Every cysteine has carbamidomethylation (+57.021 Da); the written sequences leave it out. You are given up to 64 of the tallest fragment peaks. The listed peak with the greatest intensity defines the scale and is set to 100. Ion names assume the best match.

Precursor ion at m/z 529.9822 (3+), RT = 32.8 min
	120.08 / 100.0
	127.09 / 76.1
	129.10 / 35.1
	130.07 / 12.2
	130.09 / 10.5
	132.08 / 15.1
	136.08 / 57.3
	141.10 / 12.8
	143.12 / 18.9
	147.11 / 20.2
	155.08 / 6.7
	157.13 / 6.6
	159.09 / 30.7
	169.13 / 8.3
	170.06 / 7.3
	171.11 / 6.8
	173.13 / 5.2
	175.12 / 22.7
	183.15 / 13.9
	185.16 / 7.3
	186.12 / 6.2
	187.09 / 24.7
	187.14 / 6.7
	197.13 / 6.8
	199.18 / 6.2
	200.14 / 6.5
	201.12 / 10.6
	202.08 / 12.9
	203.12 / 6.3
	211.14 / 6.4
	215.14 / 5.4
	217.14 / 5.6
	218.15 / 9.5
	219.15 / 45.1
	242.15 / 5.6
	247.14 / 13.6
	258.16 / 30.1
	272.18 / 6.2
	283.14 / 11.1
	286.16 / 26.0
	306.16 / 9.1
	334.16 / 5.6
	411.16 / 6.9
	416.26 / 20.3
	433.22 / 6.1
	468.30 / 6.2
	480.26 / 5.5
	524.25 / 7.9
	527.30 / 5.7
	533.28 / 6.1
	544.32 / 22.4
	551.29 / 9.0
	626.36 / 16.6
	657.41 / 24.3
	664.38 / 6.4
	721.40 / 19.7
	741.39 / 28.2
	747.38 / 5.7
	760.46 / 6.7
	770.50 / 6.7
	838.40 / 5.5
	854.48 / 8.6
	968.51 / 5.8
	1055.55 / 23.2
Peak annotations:
175.12  y1 +R
416.26  y4 +GIA
544.32  y5 +Q
657.41  y6 +L
770.50  y7 +I
171.11  b2 +LG
480.26  b5 +HAT
551.29  b6 +A
664.38  b7 +I
721.40  b8 +G
527.30  y5-17
533.28  b6-18
143.12  a2
Top candidate: LGHATAIGPILQGIAR
Estimated confidence: 0.99
PTMs: none
Chemical formula: C71H122N22O19
Error: -0.6 ppm
Explained intensity: 18%
Bonds covered: 10 of 15
Precursor neutral mass: 1586.925 Da

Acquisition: The digestion used trypsin. Instrument: Q Exactive HF, HCD.